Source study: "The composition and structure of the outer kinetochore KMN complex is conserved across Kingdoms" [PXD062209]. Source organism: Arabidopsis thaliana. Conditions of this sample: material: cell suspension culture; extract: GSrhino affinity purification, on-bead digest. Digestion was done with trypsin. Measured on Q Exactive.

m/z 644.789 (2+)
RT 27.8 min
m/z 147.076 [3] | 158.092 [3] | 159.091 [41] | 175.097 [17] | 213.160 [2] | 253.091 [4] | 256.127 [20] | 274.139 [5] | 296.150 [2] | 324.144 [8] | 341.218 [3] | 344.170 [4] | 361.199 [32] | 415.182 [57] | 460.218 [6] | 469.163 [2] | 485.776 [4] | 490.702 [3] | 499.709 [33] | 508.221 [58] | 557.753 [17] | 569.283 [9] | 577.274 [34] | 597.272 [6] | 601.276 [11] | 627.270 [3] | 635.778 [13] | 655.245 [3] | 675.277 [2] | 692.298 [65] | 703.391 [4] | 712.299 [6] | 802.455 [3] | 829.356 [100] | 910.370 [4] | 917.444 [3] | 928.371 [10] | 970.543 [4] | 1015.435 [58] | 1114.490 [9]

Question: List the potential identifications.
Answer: SSVWHDSEWR [near certain, 99%]

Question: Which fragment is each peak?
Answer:
- 829.356: y6+
- 692.298: y5+
- 508.221: y7++
- 1015.435: y7+
- 415.182: y6++
- 159.091: Imm-W
- 577.274: y4+
- 499.709: y7-NH3++
- 361.199: y2+
- 256.127: b3-H2O+
- 557.753: y8++
- 635.778: prec-H2O++
- 601.276: y9++
- 928.371: b8+
- 569.283: a5+
- 1114.490: y8+
- 324.144: int WH
- 712.299: b6+
- 460.218: b4+
- 597.272: b5+
- 274.139: b3+
- 910.370: b8-H2O+
- 253.091: int HD
- 344.170: y2-NH3+
- 147.076: a2+
- 158.092: y1-NH3+
- 296.150: int WH-CO
- 469.163: int HDSE
- 675.277: y5-NH3+

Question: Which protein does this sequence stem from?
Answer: Auxin response factor 1 (ARF1, Q8L7G0), residues 320 to 329; it is shared, with other genes numbering 2.

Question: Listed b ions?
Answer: b3, b4, b5, b6 and b8.